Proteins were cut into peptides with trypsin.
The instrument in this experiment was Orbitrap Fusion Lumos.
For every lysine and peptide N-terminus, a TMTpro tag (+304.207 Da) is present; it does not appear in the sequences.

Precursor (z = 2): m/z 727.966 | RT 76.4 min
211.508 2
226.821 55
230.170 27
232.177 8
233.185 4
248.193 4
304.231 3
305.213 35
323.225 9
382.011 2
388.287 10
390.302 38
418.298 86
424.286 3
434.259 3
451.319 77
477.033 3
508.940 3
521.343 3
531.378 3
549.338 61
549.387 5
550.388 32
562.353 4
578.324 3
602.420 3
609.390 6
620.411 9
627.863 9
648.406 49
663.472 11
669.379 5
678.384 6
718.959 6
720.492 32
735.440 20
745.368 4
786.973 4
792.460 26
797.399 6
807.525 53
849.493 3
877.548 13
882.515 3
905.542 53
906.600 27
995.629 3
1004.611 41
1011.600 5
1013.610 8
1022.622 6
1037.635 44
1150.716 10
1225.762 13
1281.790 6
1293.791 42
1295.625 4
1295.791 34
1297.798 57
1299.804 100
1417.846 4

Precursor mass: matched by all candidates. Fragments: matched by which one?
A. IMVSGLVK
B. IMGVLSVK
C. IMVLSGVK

Candidate A. Totals of matched b and y ions: 14 for A, 8 for B and 10 for C.

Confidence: 99%
Fragment ions: 451.319 y1 +K; 550.388 y2 +V; 663.472 y3 +L; 720.492 y4 +G; 807.525 y5 +S; 906.600 y6 +V; 1037.635 y7 +M; 418.298 b1 +I; 549.338 b2 +M; 648.406 b3 +V; 735.440 b4 +S; 792.460 b5 +G; 905.542 b6 +L; 1004.611 b7 +V; 390.302 a1; 521.343 a2; 620.411 a3; 877.548 a6; 718.959 precursor-H2O++; 305.213 intact tag